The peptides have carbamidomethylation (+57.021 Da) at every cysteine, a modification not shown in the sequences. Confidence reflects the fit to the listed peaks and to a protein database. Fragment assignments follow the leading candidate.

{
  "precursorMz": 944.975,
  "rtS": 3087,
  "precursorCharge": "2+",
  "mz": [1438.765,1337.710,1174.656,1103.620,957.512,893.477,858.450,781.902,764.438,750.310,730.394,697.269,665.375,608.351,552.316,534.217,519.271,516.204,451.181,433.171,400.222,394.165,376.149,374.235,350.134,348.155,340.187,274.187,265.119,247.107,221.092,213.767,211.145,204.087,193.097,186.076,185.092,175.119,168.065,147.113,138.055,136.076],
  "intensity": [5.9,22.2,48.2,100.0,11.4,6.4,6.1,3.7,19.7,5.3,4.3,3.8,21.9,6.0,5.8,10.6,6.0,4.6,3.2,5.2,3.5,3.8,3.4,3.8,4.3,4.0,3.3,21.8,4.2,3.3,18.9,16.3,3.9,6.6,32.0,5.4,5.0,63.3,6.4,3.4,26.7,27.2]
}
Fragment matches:
- y1+ +K, 147.113
- y3+ +QV, 374.235
- y5+ +PH, 608.351
- y6+ +G, 665.375
- y7+ +V, 764.438
- y8+ +E, 893.477
- y10+ +PL, 1103.620
- y10++, 552.316
- y11+ +A, 1174.656
- y12+ +Y, 1337.710
- y13+ +T, 1438.765
- b2+ +GY, 221.092
- b3+ +E, 350.134
- b4+ +T, 451.181
- b4-H2O+, 433.171
- b5-H2O+, 534.217
- a2+, 193.097
- int. PL, 211.145
- int. TY-H2O, 247.107
- int. TY, 265.119
- int. PLE, 340.187
- immonium Y, 136.076
Peptide: GYETTYAPLEVGPHQVK [very strong, 99%]
Modifications: none; Intensity explained: 63%; Cleavages seen: 12 of 16; Measured neutral mass: 1887.935 Da

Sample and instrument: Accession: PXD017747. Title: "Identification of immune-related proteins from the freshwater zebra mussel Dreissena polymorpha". Origin (species): Dreissena polymorpha. Peptides were produced with trypsin as the protease. Acquisition instrument: Q Exactive HF.